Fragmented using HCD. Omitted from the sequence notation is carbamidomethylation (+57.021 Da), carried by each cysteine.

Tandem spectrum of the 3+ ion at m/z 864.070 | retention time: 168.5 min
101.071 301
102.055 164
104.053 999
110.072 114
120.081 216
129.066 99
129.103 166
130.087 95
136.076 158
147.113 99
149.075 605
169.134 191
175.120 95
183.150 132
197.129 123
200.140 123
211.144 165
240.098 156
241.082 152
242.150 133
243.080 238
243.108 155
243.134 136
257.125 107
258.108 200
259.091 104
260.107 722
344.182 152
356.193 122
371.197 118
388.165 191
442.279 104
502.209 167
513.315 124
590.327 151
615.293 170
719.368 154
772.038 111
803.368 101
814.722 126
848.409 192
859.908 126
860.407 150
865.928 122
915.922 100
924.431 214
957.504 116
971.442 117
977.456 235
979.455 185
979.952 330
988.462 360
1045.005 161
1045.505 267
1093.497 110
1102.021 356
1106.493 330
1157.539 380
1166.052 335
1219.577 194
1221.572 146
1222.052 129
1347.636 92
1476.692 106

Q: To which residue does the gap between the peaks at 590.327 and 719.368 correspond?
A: The peaks are 129.041 apart, matching glutamate (E) with residue mass 129.043.

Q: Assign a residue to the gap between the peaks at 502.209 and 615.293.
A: The spacing of 113.084 matches leucine or isoleucine (L/I), whose residue mass is 113.084.

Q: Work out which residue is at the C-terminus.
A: Lysine, symbol K.

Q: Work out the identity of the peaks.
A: 147.113 -> y1; 590.327 -> y5; 719.368 -> y6; 848.409 -> y7; 977.456 -> y8; 1106.493 -> y9; 1219.577 -> y10; 1347.636 -> y11; 1476.692 -> y12; 803.368 -> y13^2; 859.908 -> y14^2; 924.431 -> y15^2; 988.462 -> y16^2; 1045.005 -> y17^2; 1102.021 -> y18^2; 1166.052 -> y19^2; 260.107 -> b2; 388.165 -> b3; 502.209 -> b4; 615.293 -> b5; 129.103 -> y1-H2O; 130.087 -> y1-NH3; 915.922 -> y15-NH3^2; 979.455 -> y16-H2O^2; 979.952 -> y16-NH3^2; 1157.539 -> y19-NH3^2; 1221.572 -> y20-NH3^2; 243.080 -> b2-NH3; 240.098 -> QE-H2O internal; 241.082 -> EE-H2O internal; 242.150 -> IQ internal; 243.108 -> QN internal; 243.134 -> EL internal; 257.125 -> QQ internal; 258.108 -> QE internal; 259.091 -> EE internal; 356.193 -> QNI internal; 101.071 -> imm. Q; 102.055 -> imm. E; 104.053 -> imm. M; 860.407 -> y14^2 isotope; 1045.505 -> y17^2 isotope

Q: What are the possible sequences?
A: MQQNIQELEEQLEEEESARQ[Deamidated]K 99%

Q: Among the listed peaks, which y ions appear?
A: y1, y5, y6, y7, y8, y9, y10, y11, y12, y13, y14, y15, y16, y17, y18 and y19.

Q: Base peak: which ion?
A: The ion observed at m/z 104.053 is imm. M. It represents the immonium ion of methionine.